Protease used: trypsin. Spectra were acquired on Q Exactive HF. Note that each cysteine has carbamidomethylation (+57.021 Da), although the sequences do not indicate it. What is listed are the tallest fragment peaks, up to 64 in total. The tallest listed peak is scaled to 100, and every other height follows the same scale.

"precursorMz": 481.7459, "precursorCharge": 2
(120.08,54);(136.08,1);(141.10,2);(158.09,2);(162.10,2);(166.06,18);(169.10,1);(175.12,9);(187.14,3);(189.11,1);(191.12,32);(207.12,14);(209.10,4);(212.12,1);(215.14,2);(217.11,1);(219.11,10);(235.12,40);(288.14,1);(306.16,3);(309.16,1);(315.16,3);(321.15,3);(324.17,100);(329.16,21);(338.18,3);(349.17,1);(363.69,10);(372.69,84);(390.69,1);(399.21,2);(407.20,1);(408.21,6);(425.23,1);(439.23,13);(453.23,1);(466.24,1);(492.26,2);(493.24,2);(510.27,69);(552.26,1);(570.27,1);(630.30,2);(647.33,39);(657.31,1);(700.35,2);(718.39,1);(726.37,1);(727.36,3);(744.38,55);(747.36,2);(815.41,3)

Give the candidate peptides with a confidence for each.
#1 FAPHTAYR (98%)

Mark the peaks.
175.12 [y1], 338.18 [y2], 510.27 [y4], 647.33 [y5], 324.17 [y5(2+)], 744.38 [y6], 372.69 [y6(2+)], 815.41 [y7], 408.21 [y7(2+)], 219.11 [b2], 453.23 [b4], 158.09 [y1-NH3], 321.15 [y2-NH3], 492.26 [y4-H2O], 493.24 [y4-NH3], 630.30 [y5-NH3], 315.16 [y5-H2O(2+)], 726.37 [y6-H2O], 727.36 [y6-NH3], 363.69 [y6-H2O(2+)], 399.21 [y7-H2O(2+)], 191.12 [a2], 425.23 [a4], 141.10 [AP-CO internal], 169.10 [AP internal], 207.12 [PH-CO internal], 235.12 [PH internal], 306.16 [APH internal], 407.20 [APHT internal], 570.27 [PHTAY internal], 120.08 [immonium F], 136.08 [immonium Y]

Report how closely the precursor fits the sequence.
theoretical_mz=481.7458; error=+0.3 ppm.

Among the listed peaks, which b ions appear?
b2 and b4.

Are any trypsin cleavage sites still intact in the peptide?
None.